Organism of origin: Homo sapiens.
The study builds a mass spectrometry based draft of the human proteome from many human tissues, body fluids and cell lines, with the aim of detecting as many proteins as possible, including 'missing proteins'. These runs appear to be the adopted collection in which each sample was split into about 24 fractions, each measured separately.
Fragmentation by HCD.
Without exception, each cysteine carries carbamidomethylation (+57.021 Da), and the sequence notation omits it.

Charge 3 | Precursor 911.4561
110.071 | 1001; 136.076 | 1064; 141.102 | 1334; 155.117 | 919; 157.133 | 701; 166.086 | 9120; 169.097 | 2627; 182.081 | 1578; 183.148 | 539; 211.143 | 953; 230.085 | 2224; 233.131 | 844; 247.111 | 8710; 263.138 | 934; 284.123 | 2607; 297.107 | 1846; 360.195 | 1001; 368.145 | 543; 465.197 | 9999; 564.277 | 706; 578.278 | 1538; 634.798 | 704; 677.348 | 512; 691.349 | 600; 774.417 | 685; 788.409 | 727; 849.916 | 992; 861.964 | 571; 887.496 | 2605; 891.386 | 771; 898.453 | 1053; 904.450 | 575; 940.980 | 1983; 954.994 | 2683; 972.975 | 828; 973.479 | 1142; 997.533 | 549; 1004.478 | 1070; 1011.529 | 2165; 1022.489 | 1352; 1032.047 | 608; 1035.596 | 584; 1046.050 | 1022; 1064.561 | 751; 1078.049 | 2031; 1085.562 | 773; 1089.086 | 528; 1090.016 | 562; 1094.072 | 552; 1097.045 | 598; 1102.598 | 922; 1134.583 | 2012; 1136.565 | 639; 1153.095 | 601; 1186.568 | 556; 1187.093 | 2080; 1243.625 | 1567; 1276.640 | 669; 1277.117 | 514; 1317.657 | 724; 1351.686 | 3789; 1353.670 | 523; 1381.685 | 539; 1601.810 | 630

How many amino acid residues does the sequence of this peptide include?
A total of 24 residues.

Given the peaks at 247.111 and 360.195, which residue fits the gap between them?
The difference is 113.084, which corresponds to leucine or isoleucine (L/I), residue mass 113.084.

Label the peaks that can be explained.
182.08 y1 +Y | 297.11 y2 +D | 368.15 y3 +A | 465.20 y4 +P | 578.28 y5 +I | 788.41 y7 +PI | 1351.69 y12 | 1601.81 y14 +HL | 1094.07 y19++ | 1187.09 y21++ +GE | 1243.63 y22++ +I | 247.11 b2 +VM(+15.99) | 360.20 b3 +I | 634.80 b11++ | 1381.69 b12 +L | 691.35 b12++ | 904.45 b16++ | 972.98 b17++ +H | 1078.05 b19++ +PI | 1134.58 b20++ +I | 1022.49 y9-H2O | 1085.56 y19-NH3++ | 141.10 internal-PA-CO | 169.10 internal-PA | 183.15 internal-LP-CO | 211.14 internal-LP | 284.12 internal-PAD | 564.28 internal-PTLDH | 110.07 imm. H | 136.08 imm. Y | 973.48 b17++ 13C

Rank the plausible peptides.
VM(+15.99)IGENVDEKHLPTLDHPIIPADY
Est. probability: 99%

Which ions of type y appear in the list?
y1, y2, y3, y4, y5, y7, y12, y14, y19, y21 and y22.

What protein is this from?
Carbamoyl-phosphate synthase [ammonia], mitochondrial (CPS1, P31327), residues 1282 to 1305.

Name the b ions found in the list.
b2, b3, b11, b12, b16, b17, b19 and b20.

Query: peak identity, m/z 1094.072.
m/z 1094.072 corresponds to y19++, i.e. the last 19 residues (NVDEKHLPTLDHPIIPADY), charge 2+.